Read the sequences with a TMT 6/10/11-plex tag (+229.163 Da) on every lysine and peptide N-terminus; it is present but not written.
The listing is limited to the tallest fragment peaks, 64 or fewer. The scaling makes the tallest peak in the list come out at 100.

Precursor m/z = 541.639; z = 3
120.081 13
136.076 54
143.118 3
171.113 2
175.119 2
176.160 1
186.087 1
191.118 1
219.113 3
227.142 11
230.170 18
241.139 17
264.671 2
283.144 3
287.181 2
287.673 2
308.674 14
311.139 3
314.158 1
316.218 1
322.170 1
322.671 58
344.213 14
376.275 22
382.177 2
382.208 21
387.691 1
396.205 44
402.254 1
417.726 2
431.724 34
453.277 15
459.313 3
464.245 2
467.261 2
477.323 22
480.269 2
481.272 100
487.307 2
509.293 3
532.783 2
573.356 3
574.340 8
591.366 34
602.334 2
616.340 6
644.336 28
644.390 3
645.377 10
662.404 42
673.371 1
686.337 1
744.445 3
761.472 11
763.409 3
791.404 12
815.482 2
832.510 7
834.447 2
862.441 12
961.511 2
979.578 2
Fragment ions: 481.27 (b2) | 322.67 (b3²⁺) | 136.08 (imm(Y)) | 396.21 (b4²⁺) | 662.40 (y4) | 431.72 (b5²⁺) | 591.37 (y3) | 644.34 (b3) | 477.32 (y2) | 376.28 (y1) | 230.17 (cleaved tag) | 241.14 (b2²⁺) | 453.28 (a2) | 344.21 (b1) | 120.08 (imm(F)) | 862.44 (b5) | 791.40 (b4) | 761.47 (y5) | 645.38 (y4-NH3) | 574.34 (y3-NH3) | 832.51 (y6) | 616.34 (a3) | 283.14 (int. YF-CO) | 459.31 (y2-H2O) | 573.36 (y3-H2O) | 143.12 (int. AV-CO) | 311.14 (int. YF) | 644.39 (y4-H2O) | 219.11 (int. FA) | 763.41 (a4) | 744.45 (y5-NH3) | 815.48 (y6-NH3) | 834.45 (a5) | 464.25 (b2-NH3) | 171.11 (int. AV) | 287.18 (y3-H2O²⁺) | 287.67 (y3-NH3²⁺) | 979.58 (y7) | 961.51 (b6) | 382.18 (int. YFA) | 314.16 (b3-NH3²⁺) | 316.22 (a1) | 191.12 (int. FA-CO) | 387.69 (b4-NH3²⁺) | 186.09 (int. AN)
Candidate: NHYFAVANTK (99%)
Modified residues: only the fixed ones
Intensity explained: 90%
Cleavages seen: 9 of 9
Residues whose order the peaks leave open: none

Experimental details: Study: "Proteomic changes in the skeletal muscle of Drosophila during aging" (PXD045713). The sample was sourced from Drosophila melanogaster. Protease used: trypsin. The instrument was Orbitrap Fusion, and the fragmentation method was HCD.